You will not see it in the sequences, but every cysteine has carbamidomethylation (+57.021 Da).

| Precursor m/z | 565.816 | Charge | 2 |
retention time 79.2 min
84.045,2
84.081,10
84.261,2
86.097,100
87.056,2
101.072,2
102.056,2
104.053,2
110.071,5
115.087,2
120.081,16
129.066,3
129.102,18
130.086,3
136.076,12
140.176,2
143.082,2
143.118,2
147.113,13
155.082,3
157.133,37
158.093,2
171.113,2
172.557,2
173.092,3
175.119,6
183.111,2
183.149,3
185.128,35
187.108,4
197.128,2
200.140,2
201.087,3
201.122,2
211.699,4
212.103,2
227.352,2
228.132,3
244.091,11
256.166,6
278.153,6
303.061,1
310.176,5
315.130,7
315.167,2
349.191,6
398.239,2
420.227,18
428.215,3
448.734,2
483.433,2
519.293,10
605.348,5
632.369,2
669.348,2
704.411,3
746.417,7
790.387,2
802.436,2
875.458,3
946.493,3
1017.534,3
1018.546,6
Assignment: LAAENLVAAMK - 0.99
PTMs: none; Calculated monoisotopic mass: 1129.6165 Da; Explained intensity: 76%; Backbone bonds with an ion: 10 of 10; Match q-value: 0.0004; Observed mass: 1129.617 Da; Order taken from the database: none
What each peak is: 147.113 is y1, 278.153 is y2, 349.191 is y3, 420.227 is y4, 519.293 is y5, 632.369 is y6, 746.417 is y7, 875.458 is y8, 946.493 is y9, 1017.534 is y10, 185.128 is b2, 256.166 is b3, 129.102 is y1-H2O, 130.086 is y1-NH3, 157.133 is a2, 115.087 is int AA-CO, 143.082 is int AA, 143.118 is int VA-CO, 171.113 is int VA, 173.092 is int AE-CO, 200.140 is int NL-CO, 201.087 is int AE, 228.132 is int NL, 244.091 is int EN, 315.130 is int AEN, 398.239 is int NLVA, 428.215 is int AENL, 84.045 is immonium E-H2O, 84.081 is immonium K-NH3, 86.097 is immonium L/I, 87.056 is immonium N, 102.056 is immonium E, 104.053 is immonium M

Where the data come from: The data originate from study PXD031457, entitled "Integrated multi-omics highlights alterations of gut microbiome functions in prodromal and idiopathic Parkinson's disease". Sample details: organism: human gut metagenome; material: feces. Protease: trypsin. Instrument | Q Exactive HF.